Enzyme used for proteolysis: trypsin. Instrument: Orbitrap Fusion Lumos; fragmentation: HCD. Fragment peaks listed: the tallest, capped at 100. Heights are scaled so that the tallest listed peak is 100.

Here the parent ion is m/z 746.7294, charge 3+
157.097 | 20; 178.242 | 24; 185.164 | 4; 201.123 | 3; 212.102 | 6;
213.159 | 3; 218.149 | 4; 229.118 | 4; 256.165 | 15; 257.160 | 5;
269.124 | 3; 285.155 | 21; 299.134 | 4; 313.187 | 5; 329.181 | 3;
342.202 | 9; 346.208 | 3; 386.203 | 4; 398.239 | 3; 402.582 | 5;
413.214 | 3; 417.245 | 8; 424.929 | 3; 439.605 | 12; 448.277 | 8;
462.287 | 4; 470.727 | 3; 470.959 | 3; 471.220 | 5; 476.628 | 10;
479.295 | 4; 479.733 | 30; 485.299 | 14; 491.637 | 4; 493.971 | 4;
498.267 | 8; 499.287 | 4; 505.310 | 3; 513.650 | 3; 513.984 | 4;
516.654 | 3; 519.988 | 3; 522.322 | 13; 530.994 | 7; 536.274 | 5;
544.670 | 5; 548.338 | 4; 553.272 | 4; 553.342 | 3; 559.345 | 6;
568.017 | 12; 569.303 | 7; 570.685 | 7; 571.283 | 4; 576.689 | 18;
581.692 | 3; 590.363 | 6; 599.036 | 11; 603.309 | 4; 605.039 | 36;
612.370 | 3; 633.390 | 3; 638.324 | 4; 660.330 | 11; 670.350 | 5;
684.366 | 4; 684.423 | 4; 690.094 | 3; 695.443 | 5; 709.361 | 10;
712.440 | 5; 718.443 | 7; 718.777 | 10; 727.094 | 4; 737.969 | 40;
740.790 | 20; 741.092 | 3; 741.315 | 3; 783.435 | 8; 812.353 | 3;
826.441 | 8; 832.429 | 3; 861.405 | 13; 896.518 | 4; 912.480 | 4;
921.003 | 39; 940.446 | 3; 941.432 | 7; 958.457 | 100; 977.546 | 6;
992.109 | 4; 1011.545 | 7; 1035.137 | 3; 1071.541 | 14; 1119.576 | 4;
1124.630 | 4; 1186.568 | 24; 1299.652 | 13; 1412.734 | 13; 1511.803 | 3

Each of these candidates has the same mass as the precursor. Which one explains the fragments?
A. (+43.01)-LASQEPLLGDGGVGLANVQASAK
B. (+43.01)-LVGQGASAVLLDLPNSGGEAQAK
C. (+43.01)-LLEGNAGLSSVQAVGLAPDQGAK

B, namely (+43.01)-LVGQGASAVLLDLPNSGGEAQAK.

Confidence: good
Peak labels:
m/z 218.149: y2
m/z 346.208: y3
m/z 417.245: y4
m/z 603.309: y6
m/z 660.330: y7
m/z 861.405: y9
m/z 958.457: y10
m/z 479.733: y10(2+)
m/z 1071.541: y11
m/z 536.274: y11(2+)
m/z 1186.568: y12
m/z 1299.652: y13
m/z 1412.734: y14
m/z 1511.803: y15
m/z 157.097: b1
m/z 256.165: b2
m/z 313.187: b3
m/z 498.267: b5
m/z 569.303: b6
m/z 826.441: b9
m/z 201.123: y2-17
m/z 329.181: y3-17
m/z 940.446: y10-18
m/z 941.432: y10-17
m/z 470.727: y10-18(2+)
m/z 471.220: y10-17(2+)
m/z 638.324: b7-18
m/z 709.361: b8-18
m/z 285.155: int(VGQ)
m/z 299.134: int(PNS)
m/z 342.202: int(LLD)